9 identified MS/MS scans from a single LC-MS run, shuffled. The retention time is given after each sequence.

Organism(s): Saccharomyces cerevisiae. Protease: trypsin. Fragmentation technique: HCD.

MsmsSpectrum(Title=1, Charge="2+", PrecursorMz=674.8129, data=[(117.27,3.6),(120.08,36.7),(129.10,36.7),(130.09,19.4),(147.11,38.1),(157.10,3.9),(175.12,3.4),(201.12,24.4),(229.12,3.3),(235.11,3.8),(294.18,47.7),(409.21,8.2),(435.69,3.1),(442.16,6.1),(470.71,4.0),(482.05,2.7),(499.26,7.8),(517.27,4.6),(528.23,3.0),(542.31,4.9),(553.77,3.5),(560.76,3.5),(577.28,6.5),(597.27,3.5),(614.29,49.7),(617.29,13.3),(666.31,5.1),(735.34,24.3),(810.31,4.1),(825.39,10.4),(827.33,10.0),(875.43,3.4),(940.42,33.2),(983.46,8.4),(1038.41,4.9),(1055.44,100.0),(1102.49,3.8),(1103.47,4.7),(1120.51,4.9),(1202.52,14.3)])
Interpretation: DINRDPNDDFK
Assignment confidence: very strong, 99%
Interpreted peaks: immonium F (120.08) | y(1)-H2O (129.10) | y(1)-NH3 (130.09) | y(1) (147.11) | a(2) (201.12) | b(2) (229.12) | y(2) (294.18) | y(3) (409.21) | internal DPND (442.16) | b(8)^2 (470.71) | b(4) (499.26) | b(9)^2 (528.23) | y(9)^2 (560.76) | b(5)-NH3 (597.27) | b(5) (614.29) | y(10)^2 (617.29) | p-NH3^2 (666.31) | y(6) (735.34) | b(7) (825.39) | b(8) (940.42) | b(9)-NH3 (1038.41) | b(9) (1055.44) | y(9)-H2O (1102.49) | y(9)-NH3 (1103.47) | y(9) (1120.51) | b(10) (1202.52)
Retention time: 16.0 min

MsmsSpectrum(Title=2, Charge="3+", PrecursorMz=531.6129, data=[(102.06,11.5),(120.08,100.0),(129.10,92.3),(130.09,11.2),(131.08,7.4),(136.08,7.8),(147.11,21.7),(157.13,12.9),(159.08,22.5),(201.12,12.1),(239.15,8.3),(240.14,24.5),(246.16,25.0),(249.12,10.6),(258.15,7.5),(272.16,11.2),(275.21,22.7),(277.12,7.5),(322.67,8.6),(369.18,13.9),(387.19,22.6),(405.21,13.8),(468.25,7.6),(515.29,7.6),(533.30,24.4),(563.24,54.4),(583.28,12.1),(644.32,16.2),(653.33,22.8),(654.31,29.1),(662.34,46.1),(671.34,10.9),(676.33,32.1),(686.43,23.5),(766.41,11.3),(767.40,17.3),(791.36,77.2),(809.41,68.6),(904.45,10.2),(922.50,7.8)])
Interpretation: QKEVDALFEEEKK
Assignment confidence: very strong, 99%
Interpreted peaks: immonium E (102.06) | immonium F (120.08) | y(1)-H2O (129.10) | y(1)-NH3 (130.09) | y(1) (147.11) | b(2)-H2O (239.15) | b(2)-NH3 (240.14) | internal FE-CO (249.12) | y(4)-H2O^2 (258.15) | y(2) (275.21) | internal FE (277.12) | y(5)-H2O^2 (322.67) | b(3)-NH3 (369.18) | internal EEK (387.19) | y(6)^2 (405.21) | b(4)-NH3 (468.25) | y(4)-H2O (515.29) | y(4) (533.30) | b(5)-NH3 (583.28) | y(5)-H2O (644.32) | b(6)-H2O (653.33) | b(6)-NH3 (654.31) | y(5) (662.34) | b(6) (671.34) | b(7)-H2O (766.41) | b(7)-NH3 (767.40) | y(6) (809.41) | y(7) (922.50)
Retention time: 26.3 min

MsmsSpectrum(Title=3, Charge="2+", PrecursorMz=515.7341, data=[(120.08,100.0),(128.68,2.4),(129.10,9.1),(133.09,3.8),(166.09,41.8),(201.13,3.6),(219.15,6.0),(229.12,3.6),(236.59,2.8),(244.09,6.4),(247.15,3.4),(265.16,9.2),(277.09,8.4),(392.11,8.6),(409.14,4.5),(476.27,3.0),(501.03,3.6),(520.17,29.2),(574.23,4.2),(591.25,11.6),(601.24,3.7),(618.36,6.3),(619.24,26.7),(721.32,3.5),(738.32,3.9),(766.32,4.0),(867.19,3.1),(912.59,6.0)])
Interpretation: M[+15.9949]EDQVFVF
Assignment confidence: very strong, 99%
Interpreted peaks: immonium F (120.08) | y(1) (166.09) | internal DQ (244.09) | y(2)-H2O (247.15) | y(2) (265.16) | b(2) (277.09) | b(3) (392.11) | b(4) (520.17) | a(5) (591.25) | b(5)-H2O (601.24) | b(5) (619.24) | a(6) (738.32) | b(6) (766.32)
Retention time: 75.2 min

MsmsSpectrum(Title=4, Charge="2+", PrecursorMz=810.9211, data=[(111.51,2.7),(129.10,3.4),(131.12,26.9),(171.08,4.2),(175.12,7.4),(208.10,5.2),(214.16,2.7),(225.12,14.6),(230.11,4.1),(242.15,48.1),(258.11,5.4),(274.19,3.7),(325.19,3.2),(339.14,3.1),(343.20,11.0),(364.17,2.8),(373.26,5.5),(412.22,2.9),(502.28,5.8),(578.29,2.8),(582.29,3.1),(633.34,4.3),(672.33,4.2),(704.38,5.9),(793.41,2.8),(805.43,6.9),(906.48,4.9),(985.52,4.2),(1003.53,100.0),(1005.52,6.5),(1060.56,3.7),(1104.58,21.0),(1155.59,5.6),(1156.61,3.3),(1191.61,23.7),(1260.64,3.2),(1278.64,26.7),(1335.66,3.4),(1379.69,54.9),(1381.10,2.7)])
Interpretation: LQTSSTPTTAMEVVR
Assignment confidence: very strong, 99%
Interpreted peaks: y(1) (175.12) | a(2) (214.16) | b(2)-NH3 (225.12) | internal QT (230.11) | b(2) (242.15) | y(2) (274.19) | b(3)-H2O (325.19) | b(3) (343.20) | y(3) (373.26) | b(4)-H2O (412.22) | y(5) (633.34) | y(6) (704.38) | y(7) (805.43) | y(8) (906.48) | y(9)-H2O (985.52) | y(9) (1003.53) | y(10) (1104.58) | y(11) (1191.61) | y(12)-H2O (1260.64) | y(12) (1278.64) | y(13) (1379.69)
Retention time: 35.1 min

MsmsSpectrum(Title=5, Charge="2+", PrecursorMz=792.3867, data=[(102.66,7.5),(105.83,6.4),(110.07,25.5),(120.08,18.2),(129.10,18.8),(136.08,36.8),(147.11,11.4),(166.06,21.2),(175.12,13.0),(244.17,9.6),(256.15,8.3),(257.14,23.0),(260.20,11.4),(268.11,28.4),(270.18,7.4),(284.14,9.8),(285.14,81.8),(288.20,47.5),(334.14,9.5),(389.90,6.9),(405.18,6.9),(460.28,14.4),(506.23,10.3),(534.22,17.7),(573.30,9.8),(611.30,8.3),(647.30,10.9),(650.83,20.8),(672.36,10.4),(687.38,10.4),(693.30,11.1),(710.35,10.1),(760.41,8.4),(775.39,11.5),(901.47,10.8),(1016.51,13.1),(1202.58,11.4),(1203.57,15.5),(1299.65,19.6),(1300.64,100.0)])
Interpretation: FHPWDQSPSVDLR
Assignment confidence: very strong, 99%
Interpreted peaks: immonium H (110.07) | immonium F (120.08) | y(1) (175.12) | a(2) (257.14) | b(2) (285.14) | y(2) (288.20) | y(12)-NH3^2 (710.35) | y(8) (901.47) | y(9) (1016.51) | y(10) (1202.58) | y(10) isotope (1203.57) | y(11) (1299.65)
Retention time: 43.9 min

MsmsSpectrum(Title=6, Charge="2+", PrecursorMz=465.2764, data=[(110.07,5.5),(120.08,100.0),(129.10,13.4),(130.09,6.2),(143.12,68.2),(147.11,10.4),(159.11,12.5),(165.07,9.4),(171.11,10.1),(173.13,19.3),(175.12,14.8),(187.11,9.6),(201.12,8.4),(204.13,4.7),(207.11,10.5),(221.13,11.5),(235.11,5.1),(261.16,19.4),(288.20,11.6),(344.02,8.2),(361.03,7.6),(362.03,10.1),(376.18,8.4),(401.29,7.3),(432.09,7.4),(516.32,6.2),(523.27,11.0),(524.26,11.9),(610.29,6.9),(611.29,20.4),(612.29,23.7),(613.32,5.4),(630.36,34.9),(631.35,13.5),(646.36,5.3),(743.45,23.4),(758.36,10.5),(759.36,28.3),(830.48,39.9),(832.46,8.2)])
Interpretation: VSINDLIR
Assignment confidence: very strong, 99%
Interpreted peaks: a(2) (159.11) | y(1) (175.12) | b(2) (187.11) | y(2) (288.20) | y(3) (401.29) | y(4) (516.32) | y(5) (630.36) | y(6) (743.45) | y(7) (830.48)
Retention time: 52.8 min

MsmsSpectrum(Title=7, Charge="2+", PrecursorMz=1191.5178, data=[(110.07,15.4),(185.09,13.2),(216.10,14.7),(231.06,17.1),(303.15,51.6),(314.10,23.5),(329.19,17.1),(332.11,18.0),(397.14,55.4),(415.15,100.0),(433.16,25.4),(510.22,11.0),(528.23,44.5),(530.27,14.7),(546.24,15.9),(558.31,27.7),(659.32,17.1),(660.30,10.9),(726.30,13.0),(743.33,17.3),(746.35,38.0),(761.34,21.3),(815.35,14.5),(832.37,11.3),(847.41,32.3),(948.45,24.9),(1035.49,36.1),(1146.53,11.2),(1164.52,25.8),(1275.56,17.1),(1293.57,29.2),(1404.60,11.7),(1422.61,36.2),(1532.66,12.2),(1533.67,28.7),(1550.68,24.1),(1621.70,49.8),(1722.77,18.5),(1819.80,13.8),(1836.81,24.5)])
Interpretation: DDTTLNTAQEEESTTSENLHF
Assignment confidence: very strong, 99%
Interpreted peaks: immonium H (110.07) | internal NT (216.10) | b(2) (231.06) | y(2) (303.15) | b(3)-H2O (314.10) | internal TLN (329.19) | b(3) (332.11) | b(4)-H2O (415.15) | b(4) (433.16) | b(5)-H2O (528.23) | y(4) (530.27) | b(5) (546.24) | y(5) (659.32) | b(7)-H2O (743.33) | y(6) (746.35) | b(7) (761.34) | b(8)-NH3 (815.35) | b(8) (832.37) | y(7) (847.41) | y(8) (948.45) | y(9) (1035.49) | y(10)-H2O (1146.53) | y(10) (1164.52) | y(11)-H2O (1275.56) | y(11) (1293.57) | y(12)-H2O (1404.60) | y(12) (1422.61) | y(13)-H2O (1532.66) | y(13) (1550.68) | y(14) (1621.70) | y(15) (1722.77) | y(16)-NH3 (1819.80) | y(16) (1836.81)
Retention time: 54.2 min

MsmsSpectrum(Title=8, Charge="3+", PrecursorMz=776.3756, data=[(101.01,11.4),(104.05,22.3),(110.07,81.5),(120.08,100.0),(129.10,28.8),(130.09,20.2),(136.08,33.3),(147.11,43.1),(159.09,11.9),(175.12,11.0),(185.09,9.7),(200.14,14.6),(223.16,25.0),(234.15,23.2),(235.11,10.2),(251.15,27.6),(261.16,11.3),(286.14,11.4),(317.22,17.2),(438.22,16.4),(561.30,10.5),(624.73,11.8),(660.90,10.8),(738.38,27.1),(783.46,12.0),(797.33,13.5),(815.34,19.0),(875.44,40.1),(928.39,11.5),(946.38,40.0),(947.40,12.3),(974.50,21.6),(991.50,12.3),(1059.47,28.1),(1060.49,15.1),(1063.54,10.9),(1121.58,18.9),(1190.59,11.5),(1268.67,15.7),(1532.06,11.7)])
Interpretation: HLM[+15.9949]ENSSMIFFVHYNNLSK
Assignment confidence: very strong, 99%
Interpreted peaks: immonium M (104.05) | immonium H (110.07) | immonium F (120.08) | y(1)-H2O (129.10) | y(1)-NH3 (130.09) | immonium Y (136.08) | y(1) (147.11) | a(2) (223.16) | y(2) (234.15) | b(2) (251.15) | internal IF (261.16) | y(7)^2 (438.22) | y(9)^2 (561.30) | y(6) (738.38) | b(7)-H2O (797.33) | b(7) (815.34) | y(7) (875.44) | b(8) (946.38) | y(8) (974.50) | b(9) (1059.47) | y(9) (1121.58) | y(10) (1268.67)
Retention time: 53.0 min

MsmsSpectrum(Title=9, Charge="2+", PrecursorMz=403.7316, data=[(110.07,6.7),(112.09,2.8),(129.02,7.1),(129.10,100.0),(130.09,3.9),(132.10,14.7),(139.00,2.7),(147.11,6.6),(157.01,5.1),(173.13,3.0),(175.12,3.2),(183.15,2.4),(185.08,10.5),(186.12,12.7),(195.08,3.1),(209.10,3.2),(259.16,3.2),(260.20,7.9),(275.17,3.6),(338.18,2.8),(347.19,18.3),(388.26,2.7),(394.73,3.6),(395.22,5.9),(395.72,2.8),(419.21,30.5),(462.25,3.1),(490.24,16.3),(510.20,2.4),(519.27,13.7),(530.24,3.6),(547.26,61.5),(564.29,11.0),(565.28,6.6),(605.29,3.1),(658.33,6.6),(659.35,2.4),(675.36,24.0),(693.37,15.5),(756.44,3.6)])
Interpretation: RFDAGKI
Assignment confidence: very strong, 98%
Interpreted peaks: immonium R-NH3 (112.09) | y(1) (132.10) | internal GK (186.12) | y(2) (260.20) | b(6)^2 (338.18) | y(4) (388.26) | p-H2O^2 (394.73) | p-NH3^2 (395.22) | b(3) (419.21) | a(4) (462.25) | b(4) (490.24) | a(5) (519.27) | b(5)-NH3 (530.24) | b(5) (547.26) | b(6)-NH3 (658.33) | b(6) (675.36)
Retention time: 16.2 min